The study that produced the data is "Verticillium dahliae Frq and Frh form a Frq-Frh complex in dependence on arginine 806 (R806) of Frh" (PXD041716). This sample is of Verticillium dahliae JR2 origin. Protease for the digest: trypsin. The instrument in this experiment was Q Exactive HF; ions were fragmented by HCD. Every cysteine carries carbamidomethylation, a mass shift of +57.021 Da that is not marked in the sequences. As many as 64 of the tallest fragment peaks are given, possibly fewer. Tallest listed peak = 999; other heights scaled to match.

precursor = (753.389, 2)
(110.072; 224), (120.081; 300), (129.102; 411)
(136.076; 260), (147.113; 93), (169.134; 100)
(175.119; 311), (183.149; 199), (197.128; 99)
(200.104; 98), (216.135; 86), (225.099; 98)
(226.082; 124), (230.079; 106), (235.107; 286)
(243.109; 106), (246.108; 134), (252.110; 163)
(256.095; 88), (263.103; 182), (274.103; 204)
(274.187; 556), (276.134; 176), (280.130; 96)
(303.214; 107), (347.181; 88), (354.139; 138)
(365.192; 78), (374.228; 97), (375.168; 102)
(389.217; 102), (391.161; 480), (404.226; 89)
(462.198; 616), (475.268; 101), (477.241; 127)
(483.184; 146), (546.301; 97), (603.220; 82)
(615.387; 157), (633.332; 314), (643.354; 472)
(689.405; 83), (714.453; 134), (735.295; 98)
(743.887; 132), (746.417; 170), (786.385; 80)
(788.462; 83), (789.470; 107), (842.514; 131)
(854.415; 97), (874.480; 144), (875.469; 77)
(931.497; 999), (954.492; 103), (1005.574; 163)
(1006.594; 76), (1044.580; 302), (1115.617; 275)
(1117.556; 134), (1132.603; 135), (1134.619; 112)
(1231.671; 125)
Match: DFQAIGQLSAATQR (99%)
Modified residues: none
Formula: C64H104N20O22
Theoretical neutral mass: 1504.7634 Da
Protein's organism: Verticillium dahliae
Residues the ladder does not order: D1-F2, T12-Q13
Ion assignments:
y1	175.119
y3	404.226
y4	475.268
y5	546.301
y6	633.332
y7	746.417
y8	874.480
y9	931.497
y10	1044.580
y11	1115.617
b2	263.103
b3	391.161
b4	462.198
a2	235.107
internal QA	200.104
internal FQ	276.134
imm F	120.081